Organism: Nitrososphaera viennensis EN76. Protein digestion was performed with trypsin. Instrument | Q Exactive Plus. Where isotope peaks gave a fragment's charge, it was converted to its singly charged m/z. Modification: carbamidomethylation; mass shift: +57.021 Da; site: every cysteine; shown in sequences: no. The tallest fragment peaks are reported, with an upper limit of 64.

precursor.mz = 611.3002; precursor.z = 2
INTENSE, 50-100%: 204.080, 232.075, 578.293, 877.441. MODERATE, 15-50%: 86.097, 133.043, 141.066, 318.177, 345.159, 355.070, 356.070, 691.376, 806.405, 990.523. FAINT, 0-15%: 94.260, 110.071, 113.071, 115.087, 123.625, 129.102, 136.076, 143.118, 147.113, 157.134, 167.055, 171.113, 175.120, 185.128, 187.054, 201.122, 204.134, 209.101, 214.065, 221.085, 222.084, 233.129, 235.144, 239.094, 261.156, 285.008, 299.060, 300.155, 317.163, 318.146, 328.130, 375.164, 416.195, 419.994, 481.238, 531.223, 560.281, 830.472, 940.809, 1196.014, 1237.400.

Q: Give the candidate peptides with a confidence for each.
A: CAIADIPYGGGK
Confidence: 99%

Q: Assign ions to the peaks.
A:
232.075	b(2)
578.293	y(6)
204.080	a(2)
877.441	y(9)
345.159	b(3)
86.097	imm(L/I)
990.523	y(10)
691.376	y(7)
806.405	y(8)
318.177	y(4)
133.043	a(1)
317.163	a(3)
129.102	y(1)-H2O
136.076	imm(Y)
300.155	int IAD
261.156	y(3)
531.223	b(5)
481.238	y(5)
147.113	y(1)
375.164	int PYGG
185.128	int AI
318.146	int PYG
204.134	y(2)
157.134	int AI-CO
416.195	b(4)
214.065	b(2)-H2O

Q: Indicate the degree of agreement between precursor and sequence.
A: The expected m/z is 611.3003, making the error -0.1 ppm.

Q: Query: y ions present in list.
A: y1, y2, y3, y4, y5, y6, y7, y8, y9 and y10.

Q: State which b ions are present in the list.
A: b2, b3, b4 and b5.